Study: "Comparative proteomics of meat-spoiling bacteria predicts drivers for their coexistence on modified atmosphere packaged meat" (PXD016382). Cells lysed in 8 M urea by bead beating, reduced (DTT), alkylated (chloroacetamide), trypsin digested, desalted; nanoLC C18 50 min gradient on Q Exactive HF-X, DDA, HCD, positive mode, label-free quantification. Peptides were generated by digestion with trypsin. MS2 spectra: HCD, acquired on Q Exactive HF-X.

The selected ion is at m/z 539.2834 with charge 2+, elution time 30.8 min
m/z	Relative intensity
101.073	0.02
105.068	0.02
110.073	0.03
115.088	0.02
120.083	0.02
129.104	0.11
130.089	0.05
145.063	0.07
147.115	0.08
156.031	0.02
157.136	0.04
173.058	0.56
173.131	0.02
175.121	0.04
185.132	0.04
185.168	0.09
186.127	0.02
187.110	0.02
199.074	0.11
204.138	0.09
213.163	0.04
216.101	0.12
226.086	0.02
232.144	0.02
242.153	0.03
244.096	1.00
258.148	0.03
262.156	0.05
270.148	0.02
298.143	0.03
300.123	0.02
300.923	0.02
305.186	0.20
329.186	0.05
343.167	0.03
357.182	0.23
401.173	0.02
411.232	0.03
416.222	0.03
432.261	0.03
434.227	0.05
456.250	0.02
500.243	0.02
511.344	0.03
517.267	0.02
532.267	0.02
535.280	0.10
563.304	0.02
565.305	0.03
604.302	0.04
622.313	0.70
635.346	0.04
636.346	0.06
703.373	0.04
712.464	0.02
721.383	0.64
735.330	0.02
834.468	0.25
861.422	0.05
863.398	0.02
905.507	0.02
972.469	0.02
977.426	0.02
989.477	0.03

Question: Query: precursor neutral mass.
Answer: 1076.552 Da [(m/z − 1.00728) × 2].

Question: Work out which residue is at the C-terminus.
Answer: Lysine, K.

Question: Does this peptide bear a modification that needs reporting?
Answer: Yes, the peptide carries deamidation on N1.

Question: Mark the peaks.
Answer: 147.12: y(1), 204.14: y(2), 305.19: y(3), 434.23: y(4), 535.28: y(5), 622.31: y(6), 721.38: y(7), 834.47: y(8), 905.51: y(9), 173.06: b(2), 244.10: b(3), 357.18: b(4), 456.25: b(5), 129.10: y(1)-H2O, 130.09: y(1)-NH3, 186.13: y(2)-H2O, 187.11: y(2)-NH3, 416.22: y(4)-H2O, 517.27: y(5)-H2O, 604.30: y(6)-H2O, 703.37: y(7)-H2O, 156.03: b(2)-NH3, 226.09: b(3)-H2O, 145.06: a(2), 216.10: a(3), 329.19: a(4), 157.14: int. AL-CO, 185.13: int. AL, 185.17: int. LV-CO, 213.16: int. LV, 242.15: int. GAL

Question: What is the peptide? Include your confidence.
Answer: {"N(deam)GALVSTETGK": 0.98}

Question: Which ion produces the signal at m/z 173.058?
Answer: Identity of m/z 173.058: b(2) - the first 2 residues (NG), charge 1+.

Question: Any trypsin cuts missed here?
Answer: It has none.

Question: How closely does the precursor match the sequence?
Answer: The error is +16.0 ppm, given a calculated m/z of 539.2748.